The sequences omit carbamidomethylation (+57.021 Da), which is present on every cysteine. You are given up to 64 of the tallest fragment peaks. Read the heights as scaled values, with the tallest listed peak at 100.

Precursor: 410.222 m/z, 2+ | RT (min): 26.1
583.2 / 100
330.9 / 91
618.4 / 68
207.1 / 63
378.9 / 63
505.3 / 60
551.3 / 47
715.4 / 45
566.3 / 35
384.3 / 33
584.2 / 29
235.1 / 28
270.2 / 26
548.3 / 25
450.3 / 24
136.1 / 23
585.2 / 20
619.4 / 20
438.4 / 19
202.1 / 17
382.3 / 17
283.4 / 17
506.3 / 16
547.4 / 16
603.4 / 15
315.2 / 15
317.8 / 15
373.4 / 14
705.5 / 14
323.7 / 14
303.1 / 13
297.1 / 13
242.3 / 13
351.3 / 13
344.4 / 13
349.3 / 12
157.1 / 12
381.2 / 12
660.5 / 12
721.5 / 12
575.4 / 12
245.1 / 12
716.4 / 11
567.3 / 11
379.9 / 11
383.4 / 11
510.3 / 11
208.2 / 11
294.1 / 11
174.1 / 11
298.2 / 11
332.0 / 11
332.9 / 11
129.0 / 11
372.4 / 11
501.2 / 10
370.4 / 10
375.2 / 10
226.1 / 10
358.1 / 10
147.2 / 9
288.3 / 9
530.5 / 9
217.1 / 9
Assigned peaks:
y1 +K	147.2
y2 +F	294.1
y4 +NP	505.3
y5 +L	618.4
y6 +S	705.5
b2 +NS	202.1
b3 +L	315.2
b3-H2O	297.1
a2	174.1
y4 isotope	506.3
y5 isotope	619.4
Top candidate: NSLNPFK, 90%
Mods: none
Molecular formula: C37H58N10O11
Monoisotopic mass: 818.4287 Da
Backbone bonds with an ion: 5 of 6
Source protein: Uncharacterized protein C14orf93 (C14orf93, Q9H972)
Position in protein: 377-383
Species: Homo sapiens

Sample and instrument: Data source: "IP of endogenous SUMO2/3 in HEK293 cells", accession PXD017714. The sample material stems from Homo sapiens. The sample: strain: HEK293 Flp-In T-REx; material: cells; genotype: tetracycline-inducible BirA*-glucocorticoid receptor (wild type GR); treatment: vehicle (ethanol); time: 2 h; temperature: 37 °C (no heat shock); extract: SUMO2/3 immunoprecipitation. The digesting enzyme was trypsin. Which instrument and fragmentation? LTQ Orbitrap Elite and CID. Expect fragment mass errors of up to 0.5 m/z.